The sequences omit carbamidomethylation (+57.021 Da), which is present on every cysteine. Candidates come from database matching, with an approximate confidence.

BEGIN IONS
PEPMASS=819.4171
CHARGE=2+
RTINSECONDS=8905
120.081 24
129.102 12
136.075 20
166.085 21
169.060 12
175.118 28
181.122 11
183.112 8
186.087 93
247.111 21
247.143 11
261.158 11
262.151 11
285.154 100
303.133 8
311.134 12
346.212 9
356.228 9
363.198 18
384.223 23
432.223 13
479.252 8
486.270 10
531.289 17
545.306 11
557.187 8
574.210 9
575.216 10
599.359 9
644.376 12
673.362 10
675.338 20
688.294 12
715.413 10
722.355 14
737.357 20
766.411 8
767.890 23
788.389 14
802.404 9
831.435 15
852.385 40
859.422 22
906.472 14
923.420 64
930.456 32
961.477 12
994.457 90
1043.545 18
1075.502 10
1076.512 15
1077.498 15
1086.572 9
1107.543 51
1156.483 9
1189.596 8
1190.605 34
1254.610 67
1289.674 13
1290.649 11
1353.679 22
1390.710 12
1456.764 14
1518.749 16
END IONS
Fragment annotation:
ion	m/z
y1	175.12
y2	262.15
y3	363.20
y6	737.36
y7	852.39
y8	923.42
y9	994.46
y10	1107.54
y11	1254.61
y12	1353.68
b2	186.09
b3	285.15
b4	384.22
b5	531.29
b6	644.38
b7	715.41
y5-CH4SO	545.31
y6-CH4SO	673.36
y7-CH4SO	788.39
y8-CH4SO	859.42
y9-CH4SO	930.46
y10-CH4SO	1043.55
y11-CH4SO	1190.61
y12-CH4SO	1289.67
b2-NH3	169.06
a4	356.23
internal M(ox)V	247.11
internal VF	247.14
internal FL	261.16
internal VVF	346.21
immonium F	120.08
ID: GQVVFLAADQM(ox)VTSR (prob. 99%)
Formula: C70H116N20O23S
Calculated monoisotopic mass: 1636.8243 Da
Error: -2.8 ppm
Share of listed intensity explained: 69%
Stretches of unproven order: G1-Q2, Q10-V12

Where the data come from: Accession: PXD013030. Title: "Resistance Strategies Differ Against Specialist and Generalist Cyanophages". The sample: organism: Synechococcus; treatment: cyanophage infection. The digesting enzyme was trypsin. Mass spectrometer: Q Exactive. Fragmentation method: HCD.